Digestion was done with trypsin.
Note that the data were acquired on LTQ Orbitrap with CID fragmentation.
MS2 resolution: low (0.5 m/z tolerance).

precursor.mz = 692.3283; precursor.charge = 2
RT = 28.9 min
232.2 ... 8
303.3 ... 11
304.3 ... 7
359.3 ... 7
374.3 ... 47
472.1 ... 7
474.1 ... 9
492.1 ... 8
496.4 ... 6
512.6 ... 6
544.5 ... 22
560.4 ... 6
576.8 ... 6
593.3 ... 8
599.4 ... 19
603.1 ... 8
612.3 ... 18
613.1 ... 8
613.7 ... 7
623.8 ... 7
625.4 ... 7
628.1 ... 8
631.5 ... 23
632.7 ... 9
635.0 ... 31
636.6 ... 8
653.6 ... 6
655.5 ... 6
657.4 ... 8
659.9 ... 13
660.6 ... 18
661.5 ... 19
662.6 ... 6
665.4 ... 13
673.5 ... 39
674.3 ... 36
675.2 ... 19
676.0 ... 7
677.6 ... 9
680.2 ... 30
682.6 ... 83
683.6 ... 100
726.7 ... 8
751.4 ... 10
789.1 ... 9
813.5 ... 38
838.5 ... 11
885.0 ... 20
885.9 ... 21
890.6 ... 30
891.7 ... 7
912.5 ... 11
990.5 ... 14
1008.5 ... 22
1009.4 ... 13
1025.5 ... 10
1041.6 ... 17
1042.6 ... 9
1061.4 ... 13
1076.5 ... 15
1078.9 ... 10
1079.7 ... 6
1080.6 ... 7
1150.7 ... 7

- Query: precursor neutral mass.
  1382.642 Da [(m/z − 1.00728) × 2].

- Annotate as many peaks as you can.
  683.6 precursor-18^2 | 813.5 y7 | 635.0 y12^2 | 599.4 y11^2 | 1041.6 y9 | 912.5 y8 | 1025.5 b10 | 1042.6 y9+i | 472.1 b5 | 359.3 y3 | 625.4 y5 | 496.4 y4

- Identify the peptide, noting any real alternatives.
  DAGVEVSTEHSPR
Estimated confidence: near certain, 99%

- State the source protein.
  Uncharacterized protein (Tb11.50.0001, Q387H8), residues 123 to 135 (not unique: other genes encoding it, 1).

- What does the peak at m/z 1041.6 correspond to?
  The ion observed at m/z 1041.6 is y9. It represents the last 9 residues (EVSTEHSPR), charge 1+.